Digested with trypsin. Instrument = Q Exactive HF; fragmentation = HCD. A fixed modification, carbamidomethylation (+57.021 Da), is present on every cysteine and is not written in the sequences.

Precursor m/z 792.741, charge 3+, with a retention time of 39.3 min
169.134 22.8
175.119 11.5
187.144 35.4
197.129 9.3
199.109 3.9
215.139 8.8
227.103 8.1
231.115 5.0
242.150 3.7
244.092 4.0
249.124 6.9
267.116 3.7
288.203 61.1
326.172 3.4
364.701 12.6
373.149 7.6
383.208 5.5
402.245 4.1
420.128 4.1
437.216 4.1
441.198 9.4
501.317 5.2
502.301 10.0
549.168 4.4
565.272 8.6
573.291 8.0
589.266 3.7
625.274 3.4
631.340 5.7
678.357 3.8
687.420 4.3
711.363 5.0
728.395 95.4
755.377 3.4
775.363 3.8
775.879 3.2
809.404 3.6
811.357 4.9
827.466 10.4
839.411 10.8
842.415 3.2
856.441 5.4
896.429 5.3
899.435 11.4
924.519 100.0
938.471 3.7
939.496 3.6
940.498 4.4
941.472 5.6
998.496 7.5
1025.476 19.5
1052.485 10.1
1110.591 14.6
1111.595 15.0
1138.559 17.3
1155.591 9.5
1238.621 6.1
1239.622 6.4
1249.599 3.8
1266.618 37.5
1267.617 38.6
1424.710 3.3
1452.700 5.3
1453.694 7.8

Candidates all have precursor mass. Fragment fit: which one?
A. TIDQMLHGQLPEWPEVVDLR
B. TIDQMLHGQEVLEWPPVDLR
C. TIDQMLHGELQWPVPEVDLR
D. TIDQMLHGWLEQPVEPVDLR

C: TIDQMLHGELQWPVPEVDLR.

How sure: 99%
Ion assignments: y1 (175.119), a2 (187.144), b2-H2O (197.129), internal-PE-CO (199.109), b2 (215.139), internal-PE (227.103), internal-LQ (242.150), internal-DQ (244.092), y2 (288.203), internal-VPE (326.172), y6²⁺ (364.701), internal-WPV (383.208), internal-LHGE (437.216), b4-NH3 (441.198), y4 (502.301), b5 (589.266), y5 (631.340), y6-NH3 (711.363), y6 (728.395), y7 (827.466), b7 (839.411), b8 (896.429), y8 (924.519), b9 (1025.476), y9 (1110.591), y9 13C (1111.595), b10 (1138.559), a11 (1238.621), a11 13C (1239.622), b11-NH3 (1249.599), b11 (1266.618), b11 13C (1267.617), a12 (1424.710), b12 (1452.700), b12 13C (1453.694)